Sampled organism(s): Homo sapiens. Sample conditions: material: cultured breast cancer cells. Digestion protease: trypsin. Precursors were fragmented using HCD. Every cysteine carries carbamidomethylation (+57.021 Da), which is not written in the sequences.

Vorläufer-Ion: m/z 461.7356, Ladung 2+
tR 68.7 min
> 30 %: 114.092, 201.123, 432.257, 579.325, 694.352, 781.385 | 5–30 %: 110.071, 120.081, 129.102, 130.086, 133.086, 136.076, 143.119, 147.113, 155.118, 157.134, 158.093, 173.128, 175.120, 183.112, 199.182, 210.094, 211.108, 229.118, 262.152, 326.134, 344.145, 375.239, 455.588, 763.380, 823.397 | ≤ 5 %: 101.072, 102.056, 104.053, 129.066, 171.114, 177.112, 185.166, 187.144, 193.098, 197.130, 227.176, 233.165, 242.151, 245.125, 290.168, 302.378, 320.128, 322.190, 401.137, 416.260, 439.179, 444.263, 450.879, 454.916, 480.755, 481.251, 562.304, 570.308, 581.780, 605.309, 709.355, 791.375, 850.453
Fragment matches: {"a1": 114.092, "imm. F": 120.081, "int(GL-28)": 143.119, "y1-17": 158.093, "int(GL)": 171.114, "y1": 175.120, "a2": 201.123, "b2-18": 211.108, "b2": 229.118, "y2-17": 245.125, "y2": 262.152, "y5(2+)": 290.168, "b3-18": 326.134, "b3": 344.145, "y3": 375.239, "y4": 432.257, "y5-17": 562.304, "y5": 579.325, "y6": 694.352, "y7-18": 763.380, "y7": 781.385}
Likeliest peptide: [Acetyl]-VSDFGLSR
How sure: high, 99%
Theoretical neutral mass: 921.4556 Da
Precursor mass error: +1.1 ppm
Bond coverage: 7 of 7
Observed mass: 921.457 Da